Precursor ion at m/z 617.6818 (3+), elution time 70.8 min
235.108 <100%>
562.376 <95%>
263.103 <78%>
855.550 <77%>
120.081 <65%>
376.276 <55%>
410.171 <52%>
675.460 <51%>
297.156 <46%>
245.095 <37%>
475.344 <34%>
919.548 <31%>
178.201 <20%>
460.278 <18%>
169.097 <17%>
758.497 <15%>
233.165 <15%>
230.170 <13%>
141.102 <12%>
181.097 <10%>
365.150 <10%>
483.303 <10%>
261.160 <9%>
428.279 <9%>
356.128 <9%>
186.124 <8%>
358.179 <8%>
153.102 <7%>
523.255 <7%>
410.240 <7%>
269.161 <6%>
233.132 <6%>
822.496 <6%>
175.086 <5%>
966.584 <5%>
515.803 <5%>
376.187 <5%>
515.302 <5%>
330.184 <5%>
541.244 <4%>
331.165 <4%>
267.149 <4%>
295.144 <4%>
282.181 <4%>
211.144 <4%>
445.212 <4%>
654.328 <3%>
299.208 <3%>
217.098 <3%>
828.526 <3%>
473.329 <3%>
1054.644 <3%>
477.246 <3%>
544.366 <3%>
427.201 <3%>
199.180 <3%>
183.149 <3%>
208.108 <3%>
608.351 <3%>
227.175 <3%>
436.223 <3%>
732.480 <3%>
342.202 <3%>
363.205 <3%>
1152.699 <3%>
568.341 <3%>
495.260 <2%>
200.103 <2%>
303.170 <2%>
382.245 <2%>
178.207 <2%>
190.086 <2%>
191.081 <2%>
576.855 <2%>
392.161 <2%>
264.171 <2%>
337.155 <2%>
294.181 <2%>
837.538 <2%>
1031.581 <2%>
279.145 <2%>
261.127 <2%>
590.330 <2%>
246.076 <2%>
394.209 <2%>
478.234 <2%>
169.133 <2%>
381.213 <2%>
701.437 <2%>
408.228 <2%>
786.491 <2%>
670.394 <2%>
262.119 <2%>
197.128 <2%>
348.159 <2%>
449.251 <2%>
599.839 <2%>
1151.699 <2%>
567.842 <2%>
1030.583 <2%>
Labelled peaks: y1 +K(tmt) 376.276 | y2 +V 475.344 | y3 +S 562.376 | y4 +I 675.460 | y5 +M(ox) 822.496 | y6 +P 919.548 | y6^2 460.278 | y9^2 +PAQ 608.351 | b2 +DF 263.103 | b3 +F 410.171 | b4 +L 523.255 | y3-H2O 544.366 | y5-CH4SO 758.497 | y6-CH4SO 855.550 | y6-CH4SO^2 428.279 | y7-NH3 1030.583 | y7-H2O^2 515.302 | y8-CH4SO 1054.644 | y9-CH4SO 1151.699 | y9-NH3^2 599.839 | b2-H2O 245.095 | b3-H2O 392.161 | a2 235.108 | a4 495.260 | int. PA-CO 141.102 | int. PA 169.097 | int. LP-CO 183.149 | int. LL-CO 199.180 | int. AQ 200.103 | int. LP 211.144 | int. LL 227.175 | int. M(ox)I-CO 233.132 | int. FL-CO 233.165 | int. M(ox)I 261.127 | int. FL 261.160 | int. FF-CO 267.149 | int. LPA 282.181 | int. FF 295.144 | int. PAQ 297.156 | int. M(ox)IS 348.159 | int. PM(ox)I 358.179 | int. PAQP 394.209 | int. FFL 408.228 | int. LPAQ 410.240 | int. PM(ox)IS 445.212 | int. PAQPM(ox) 541.244 | int. PAQPM(ox)I 654.328 | immonium F 120.081 | intact tag 230.170 | y7-H2O^2 isotope 515.803
Proposed sequence: DFFLLPAQPM(ox)ISVK(tmt) (secure, 99%)
Modifications: oxidation on M10 and a TMT 6/10/11-plex tag on K14 | Monoisotopic mass: 1850.0215 Da | Precursor error: +1.1 ppm | Bonds covered: 10 of 13 | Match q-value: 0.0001 | Protein's organism: Mus musculus | Order not shown by the fragments: D1-F2, P6-Q8

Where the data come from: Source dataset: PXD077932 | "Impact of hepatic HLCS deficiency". The sample was sourced from Mus musculus. Conditions of this sample: run type: fraction series; material: liver; genotype: Hlcs floxed; time: 24 h fasted; tmt mix: eGFP-injected control and iCre-injected Hlcs liver knockout; fraction: 7. Peptides were generated by digestion with trypsin. Instrument = Orbitrap Fusion Lumos; fragmentation = HCD.